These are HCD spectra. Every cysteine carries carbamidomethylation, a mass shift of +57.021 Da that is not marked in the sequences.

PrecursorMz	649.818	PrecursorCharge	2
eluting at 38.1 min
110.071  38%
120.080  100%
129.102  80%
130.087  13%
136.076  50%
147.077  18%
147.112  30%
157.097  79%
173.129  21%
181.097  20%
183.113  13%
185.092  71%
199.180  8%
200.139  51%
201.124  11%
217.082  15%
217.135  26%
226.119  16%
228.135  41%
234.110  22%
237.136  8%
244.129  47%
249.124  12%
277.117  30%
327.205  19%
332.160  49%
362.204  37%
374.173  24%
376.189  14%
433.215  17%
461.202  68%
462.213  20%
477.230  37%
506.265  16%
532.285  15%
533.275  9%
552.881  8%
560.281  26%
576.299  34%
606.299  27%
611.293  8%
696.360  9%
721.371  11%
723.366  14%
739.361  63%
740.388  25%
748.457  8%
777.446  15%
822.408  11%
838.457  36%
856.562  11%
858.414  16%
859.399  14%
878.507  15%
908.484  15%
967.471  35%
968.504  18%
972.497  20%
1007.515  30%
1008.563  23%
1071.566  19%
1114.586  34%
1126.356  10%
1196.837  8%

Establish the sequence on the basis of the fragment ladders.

The neutral mass of the precursor (m/z 649.818, 2+) is 1297.621 Da.

Stepping through the y ions from the C-terminus, beginning from water plus a proton (19.018):
y1 147.077: +128.059 = Q
y2 234.110: +87.033 = S
y3 362.204: +128.094 = K
y4 477.230: +115.026 = D
y5 576.299: +99.069 = V
y6 739.361: +163.062 = Y
y8 967.471: +228.110 = a gap, perhaps D + L/I, or E + V, or M + P
Last y ion to whole peptide (MH+): 331.16 = a gap that this step does not resolve

We read the b series from the N-terminus, starting from a proton (1.007):
b2 185.092: +184.085 = a gap, perhaps P + S
b3 332.160: +147.068 = F
b4 461.202: +129.042 = E
b5 560.281: +99.079 = V
b7 822.408: +262.127 = a gap, perhaps V + Y

Together the steps give {184.085}FEVYVDKSQ, with each open stretch written as its mass.

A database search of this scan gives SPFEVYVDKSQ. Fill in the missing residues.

SP accounts for the 184.085 gap (calc. 184.085).
Its calculated mass is 1297.619 Da, and the precursor gives 1297.621.

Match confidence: very high
Ions assigned:
m/z 147.077: y1+
m/z 234.110: y2+
m/z 362.204: y3+
m/z 477.230: y4+
m/z 576.299: y5+
m/z 739.361: y6+
m/z 967.471: y8+
m/z 606.299: y10++
m/z 185.092: b2+
m/z 332.160: b3+
m/z 461.202: b4+
m/z 560.281: b5+
m/z 822.408: b7+
m/z 533.275: b9++
m/z 217.082: y2-NH3+
m/z 157.097: a2+
m/z 244.129: int. DK
m/z 249.124: int. FE-CO
m/z 277.117: int. FE
m/z 374.173: int. PFE
m/z 376.189: int. FEV
m/z 506.265: int. YVDK
m/z 120.080: Imm-F
m/z 136.076: Imm-Y